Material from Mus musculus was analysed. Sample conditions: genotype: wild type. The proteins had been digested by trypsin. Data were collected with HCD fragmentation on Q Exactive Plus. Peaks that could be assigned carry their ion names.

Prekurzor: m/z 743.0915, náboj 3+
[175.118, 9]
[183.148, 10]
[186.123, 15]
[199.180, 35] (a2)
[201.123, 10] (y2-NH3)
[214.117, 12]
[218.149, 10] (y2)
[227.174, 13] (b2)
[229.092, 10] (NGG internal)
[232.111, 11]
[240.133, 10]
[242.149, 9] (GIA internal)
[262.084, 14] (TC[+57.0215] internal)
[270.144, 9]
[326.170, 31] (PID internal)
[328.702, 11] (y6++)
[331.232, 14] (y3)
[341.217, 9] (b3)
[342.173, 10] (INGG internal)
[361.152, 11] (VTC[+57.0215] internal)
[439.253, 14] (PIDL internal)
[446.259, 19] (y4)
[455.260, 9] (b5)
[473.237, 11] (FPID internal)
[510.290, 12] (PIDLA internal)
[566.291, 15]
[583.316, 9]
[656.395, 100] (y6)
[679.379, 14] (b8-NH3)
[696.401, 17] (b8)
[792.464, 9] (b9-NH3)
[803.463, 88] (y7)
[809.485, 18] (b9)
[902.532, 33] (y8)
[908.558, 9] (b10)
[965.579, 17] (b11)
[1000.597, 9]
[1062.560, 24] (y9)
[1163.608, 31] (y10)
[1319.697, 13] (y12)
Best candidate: LINGGIAGLVGVTC[+57.0215]VFPIDLAK [almost certain]
PTMs: carbamidomethylation on C14; Molecular formula: C102H171N25O28S; Monoisotopic mass: 2226.2446 Da; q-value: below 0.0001; Stretches of unproven order: I6-G8, P17-I18, A21-K22